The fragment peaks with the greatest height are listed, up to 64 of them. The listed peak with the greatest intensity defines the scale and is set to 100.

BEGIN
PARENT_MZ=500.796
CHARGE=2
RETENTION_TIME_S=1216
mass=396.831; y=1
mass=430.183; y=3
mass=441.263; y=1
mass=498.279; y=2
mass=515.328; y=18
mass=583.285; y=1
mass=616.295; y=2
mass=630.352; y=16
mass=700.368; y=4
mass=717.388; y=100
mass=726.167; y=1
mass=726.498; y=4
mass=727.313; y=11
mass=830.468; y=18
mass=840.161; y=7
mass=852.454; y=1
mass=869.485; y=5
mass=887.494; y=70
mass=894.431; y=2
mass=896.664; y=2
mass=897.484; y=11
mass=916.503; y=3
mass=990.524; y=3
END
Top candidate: LGISDNLIR (99%)
Mods: none | Chemical formula: C43H77N13O14 | Calculated mass: 999.5713 Da | Share of listed intensity explained: 80% | Backbone bonds with an ion: 5 of 8 | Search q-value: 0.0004 | Measured neutral mass: 999.577 Da
Explained peaks: 515.328 [y4], 630.352 [y5], 717.388 [y6], 830.468 [y7], 887.494 [y8], 700.368 [y6-NH3], 869.485 [y8-H2O]

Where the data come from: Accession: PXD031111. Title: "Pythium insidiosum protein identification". The sample was sourced from Pythium sp. PV So7. The study profiles the secreted/extracellular proteome (secretome) of the human and animal pathogenic oomycete Pythium insidiosum, strain Pi-S, a clinical isolate. Cell-free culture filtrates from cultures grown at ambient (25 °C) and body (37 °C) temperature were analysed in duplicate to find temperature-responsive secreted proteins. Conditions of this sample: strain: Pi-S; material: cell-free culture filtrate; medium: Sabouraud dextrose broth; time: 7 days; treatment: 37 °C (body temperature). The proteins were cleaved with trypsin. MS/MS acquired on Bruker Daltonics micrOTOF series.